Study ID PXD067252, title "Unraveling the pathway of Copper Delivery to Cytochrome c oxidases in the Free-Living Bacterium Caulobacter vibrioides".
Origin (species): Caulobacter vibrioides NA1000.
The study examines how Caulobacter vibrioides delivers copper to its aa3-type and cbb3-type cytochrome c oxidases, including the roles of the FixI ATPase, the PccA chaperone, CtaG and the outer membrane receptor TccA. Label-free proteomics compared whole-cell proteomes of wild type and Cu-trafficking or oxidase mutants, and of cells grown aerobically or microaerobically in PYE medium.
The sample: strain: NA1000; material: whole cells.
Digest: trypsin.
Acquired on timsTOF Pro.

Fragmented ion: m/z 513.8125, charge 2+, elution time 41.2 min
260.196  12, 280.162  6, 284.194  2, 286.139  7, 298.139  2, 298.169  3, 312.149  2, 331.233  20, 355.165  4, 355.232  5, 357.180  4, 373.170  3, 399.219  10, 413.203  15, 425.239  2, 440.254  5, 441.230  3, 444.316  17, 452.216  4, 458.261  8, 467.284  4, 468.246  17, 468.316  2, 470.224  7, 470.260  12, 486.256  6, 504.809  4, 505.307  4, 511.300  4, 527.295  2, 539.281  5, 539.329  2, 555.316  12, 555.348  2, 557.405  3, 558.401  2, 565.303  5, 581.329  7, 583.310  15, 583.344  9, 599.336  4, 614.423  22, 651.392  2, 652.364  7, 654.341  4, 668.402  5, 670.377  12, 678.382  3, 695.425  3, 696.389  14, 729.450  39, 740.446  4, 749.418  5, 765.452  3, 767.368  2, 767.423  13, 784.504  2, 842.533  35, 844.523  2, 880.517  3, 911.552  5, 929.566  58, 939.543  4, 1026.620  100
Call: PSLDGLLALK
Posterior probability: 0.99
Chemical formula: C47H83N11O14 | Cleavages seen: 9 of 9 | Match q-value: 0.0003 | Protein match: YicC-family protein (CCNA_01752, A0A0H3C858) | Location: 104-113 | Taxon: Caulobacter vibrioides | Measured neutral mass: 1025.610 Da
Annotated peaks: y2 (260.196) | b3-H2O (280.162) | internal LDG (286.139) | y3 (331.233) | internal GLLA (355.232) | internal SLDG (373.170) | b4 (413.203) | y4 (444.316) | b5-H2O (452.216) | b5 (470.224) | prec-H2O++ (504.809) | prec-NH3++ (505.307) | a6 (555.316) | y5 (557.405) | b6-H2O (565.303) | b6 (583.310) | y6 (614.423) | a7 (668.402) | b7-H2O (678.382) | b7 (696.389) | y7 (729.450) | b8-H2O (749.418) | b8 (767.423) | y8 (842.533) | b9 (880.517) | y9-H2O (911.552) | y9 (929.566) | prec (1026.620)